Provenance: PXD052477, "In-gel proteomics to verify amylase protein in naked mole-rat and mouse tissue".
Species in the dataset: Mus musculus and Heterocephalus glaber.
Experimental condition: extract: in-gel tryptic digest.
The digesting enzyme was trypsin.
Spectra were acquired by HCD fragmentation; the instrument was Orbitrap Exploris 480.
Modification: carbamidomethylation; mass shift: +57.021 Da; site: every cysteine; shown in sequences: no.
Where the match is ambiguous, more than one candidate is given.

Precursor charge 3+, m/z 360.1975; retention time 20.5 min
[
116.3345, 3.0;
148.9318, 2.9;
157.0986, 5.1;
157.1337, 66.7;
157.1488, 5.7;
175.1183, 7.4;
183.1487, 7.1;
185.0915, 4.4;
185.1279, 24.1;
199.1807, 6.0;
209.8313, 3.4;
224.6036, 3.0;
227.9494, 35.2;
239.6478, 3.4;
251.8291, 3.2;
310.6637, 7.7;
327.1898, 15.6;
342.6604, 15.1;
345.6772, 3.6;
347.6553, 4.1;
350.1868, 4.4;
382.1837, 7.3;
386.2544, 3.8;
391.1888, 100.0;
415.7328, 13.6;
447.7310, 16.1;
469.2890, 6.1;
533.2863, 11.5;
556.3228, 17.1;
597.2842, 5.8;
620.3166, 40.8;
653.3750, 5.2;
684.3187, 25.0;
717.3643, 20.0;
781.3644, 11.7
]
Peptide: ALLPSM[Oxidation]M[Oxidation]KR
Estimated confidence: 99%
PTMs: oxidation on M6 and oxidation on M7; Mass error: +3.0 ppm; Bonds covered: 5 of 8; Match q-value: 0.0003; Neutral mass: 1077.571 Da; Stretches of unproven order: A1-L2, M6-K8
Marked peaks: {"y6++": 391.1888, "a2+": 157.1337, "y5-CH4SO+": 620.3166, "y5+": 684.3187, "b2+": 185.1279, "y7++": 447.7310, "y5++": 342.6604, "y7-CH4SO++": 415.7328, "y6+": 781.3644, "y4-CH4SO+": 533.2863, "y5-CH4SO++": 310.6637, "y1+": 175.1183, "y6-H2O++": 382.1837, "y4+": 597.2842, "int(PS-CO)": 157.0986, "int(PS)": 185.0915}